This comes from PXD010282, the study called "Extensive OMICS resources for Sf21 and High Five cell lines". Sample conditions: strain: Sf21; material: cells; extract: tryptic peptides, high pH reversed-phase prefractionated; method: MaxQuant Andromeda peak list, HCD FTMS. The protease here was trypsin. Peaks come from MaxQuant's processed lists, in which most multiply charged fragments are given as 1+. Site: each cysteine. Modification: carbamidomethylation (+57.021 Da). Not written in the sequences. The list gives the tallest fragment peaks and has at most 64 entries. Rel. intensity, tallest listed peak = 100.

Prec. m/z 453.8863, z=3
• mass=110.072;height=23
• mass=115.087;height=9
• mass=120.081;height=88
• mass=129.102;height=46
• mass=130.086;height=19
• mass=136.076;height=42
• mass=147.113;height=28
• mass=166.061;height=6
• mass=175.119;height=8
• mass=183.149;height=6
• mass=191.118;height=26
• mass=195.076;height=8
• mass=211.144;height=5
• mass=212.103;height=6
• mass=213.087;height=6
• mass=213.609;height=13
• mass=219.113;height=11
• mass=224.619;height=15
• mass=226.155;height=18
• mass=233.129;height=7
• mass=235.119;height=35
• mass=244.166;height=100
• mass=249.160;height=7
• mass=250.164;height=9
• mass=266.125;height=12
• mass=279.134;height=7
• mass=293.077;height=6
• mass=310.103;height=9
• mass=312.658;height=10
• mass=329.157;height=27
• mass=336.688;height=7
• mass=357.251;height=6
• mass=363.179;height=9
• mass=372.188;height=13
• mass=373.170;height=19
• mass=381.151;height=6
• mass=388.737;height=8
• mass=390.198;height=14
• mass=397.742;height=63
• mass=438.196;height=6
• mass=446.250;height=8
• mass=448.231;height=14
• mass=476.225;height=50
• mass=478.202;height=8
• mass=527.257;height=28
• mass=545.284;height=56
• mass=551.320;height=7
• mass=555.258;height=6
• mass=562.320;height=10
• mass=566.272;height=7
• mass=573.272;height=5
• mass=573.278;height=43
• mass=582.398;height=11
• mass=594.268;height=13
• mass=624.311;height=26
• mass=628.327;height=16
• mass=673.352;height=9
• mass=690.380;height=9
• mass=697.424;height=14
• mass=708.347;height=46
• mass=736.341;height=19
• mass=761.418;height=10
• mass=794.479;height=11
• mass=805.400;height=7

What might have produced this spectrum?
1. GDRFPYPHQDK, probability 0.99

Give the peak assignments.
110.072 [imm(H)]; 120.081 [imm(F)]; 129.102 [y1-H2O]; 130.086 [y1-NH3]; 136.076 [imm(Y)]; 147.113 [y1]; 312.658 [y5++]; 329.157 [b3]; 363.179 [internal-PHQ]; 372.188 [y3-H2O]; 373.170 [y3-NH3]; 381.151 [internal-HQD]; 390.198 [y3]; 448.231 [a4]; 476.225 [b4]; 478.202 [internal-PHQD]; 527.257 [y4]; 545.284 [a5]; 573.278 [b5]; 624.311 [y5]; 708.347 [a6]; 736.341 [b6]

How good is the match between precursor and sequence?
Theory gives m/z 453.8862; the error is then +0.2 ppm.

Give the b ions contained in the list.
b3, b4, b5 and b6.

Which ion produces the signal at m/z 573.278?
m/z 573.278 is b5: the first 5 residues (GDRFP), charge 1+.